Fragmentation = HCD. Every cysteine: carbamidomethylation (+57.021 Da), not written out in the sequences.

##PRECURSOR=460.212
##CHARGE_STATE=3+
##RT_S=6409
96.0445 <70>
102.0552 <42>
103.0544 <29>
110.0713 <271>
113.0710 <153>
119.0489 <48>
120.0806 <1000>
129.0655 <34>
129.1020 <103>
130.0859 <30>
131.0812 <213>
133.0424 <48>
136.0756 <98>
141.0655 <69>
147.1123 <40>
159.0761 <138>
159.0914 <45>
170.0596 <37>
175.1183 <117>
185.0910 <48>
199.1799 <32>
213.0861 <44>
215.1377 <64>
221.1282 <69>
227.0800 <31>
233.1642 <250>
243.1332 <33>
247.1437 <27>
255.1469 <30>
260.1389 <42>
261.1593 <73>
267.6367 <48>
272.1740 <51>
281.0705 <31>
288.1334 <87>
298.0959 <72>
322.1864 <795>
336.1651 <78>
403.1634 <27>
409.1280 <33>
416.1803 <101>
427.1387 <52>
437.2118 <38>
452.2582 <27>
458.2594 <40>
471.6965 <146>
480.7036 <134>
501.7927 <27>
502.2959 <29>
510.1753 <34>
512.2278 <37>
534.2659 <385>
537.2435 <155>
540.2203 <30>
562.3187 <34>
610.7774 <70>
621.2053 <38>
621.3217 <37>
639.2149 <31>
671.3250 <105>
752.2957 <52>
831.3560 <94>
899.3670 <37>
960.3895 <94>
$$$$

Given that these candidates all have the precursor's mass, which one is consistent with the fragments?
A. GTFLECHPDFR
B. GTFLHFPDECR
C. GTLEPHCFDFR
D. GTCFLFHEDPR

Chosen: A (GTFLECHPDFR). Matching the b and y ions to the spectrum gives 14 for A, 6 for B, 5 for C and 4 for D.

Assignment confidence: very high, 99%
Annotation:
- imm. E, 102.06
- imm. H, 110.07
- imm. F, 120.08
- a_2, 131.08
- imm. C(cam), 133.04
- b_2-H2O, 141.07
- b_2, 159.08
- y_1, 175.12
- int PD-CO, 185.09
- int PD, 213.09
- int LE-CO, 215.14
- int FL-CO, 233.16
- int LE, 243.13
- int FL, 261.16
- y_4++, 267.64
- b_3-H2O, 288.13
- int CH, 298.10
- y_2, 322.19
- y_5++, 336.17
- int LEC, 403.16
- int ECH-H2O, 409.13
- y_6++, 416.18
- int ECH, 427.14
- y_3, 437.21
- y_7-H2O++, 471.70
- y_7++, 480.70
- int CHPD, 510.18
- y_4, 534.27
- y_8++, 537.24
- int LECH, 540.22
- y_9++, 610.78
- y_5, 671.33
- y_6, 831.36
- y_7, 960.39